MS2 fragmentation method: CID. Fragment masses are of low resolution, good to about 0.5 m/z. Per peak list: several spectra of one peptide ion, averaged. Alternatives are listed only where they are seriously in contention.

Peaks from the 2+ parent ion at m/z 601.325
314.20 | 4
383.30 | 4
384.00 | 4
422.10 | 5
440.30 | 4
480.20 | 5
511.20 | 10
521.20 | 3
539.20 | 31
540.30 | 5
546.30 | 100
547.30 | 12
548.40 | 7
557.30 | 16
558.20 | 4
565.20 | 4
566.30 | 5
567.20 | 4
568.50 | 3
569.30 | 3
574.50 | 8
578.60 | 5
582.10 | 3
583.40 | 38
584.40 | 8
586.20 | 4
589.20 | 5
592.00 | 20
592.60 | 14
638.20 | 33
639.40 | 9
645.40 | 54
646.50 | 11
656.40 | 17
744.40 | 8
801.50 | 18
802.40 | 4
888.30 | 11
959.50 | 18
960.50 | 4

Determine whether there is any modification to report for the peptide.
The answer is no.

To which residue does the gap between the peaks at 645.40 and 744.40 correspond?
The residue mass of valine (V) is 99.07, which matches the gap of 99.00.

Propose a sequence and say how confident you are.
- EIASGVVPQSSK (almost certain)

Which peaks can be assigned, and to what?
- 314.20: b3
- 383.30: b4-H2O
- 440.30: b5-H2O
- 480.20: y10^2
- 539.20: b6-H2O
- 546.30: y5
- 547.30: y5 isotope
- 557.30: b6
- 558.20: b6 isotope
- 592.60: prec-H2O^2
- 645.40: y6
- 646.50: y6 isotope
- 656.40: b7
- 744.40: y7
- 801.50: y8
- 802.40: y8 isotope
- 959.50: y10
- 960.50: y10 isotope

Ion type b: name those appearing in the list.
b3, b6 and b7.

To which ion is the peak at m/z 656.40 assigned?
For m/z 656.40, the assignment is b7: the first 7 residues (EIASGVV), charge 1+.

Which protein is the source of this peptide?
Transcriptional repressor tup12 (tup12, Q9UUG8), residues 117 to 128.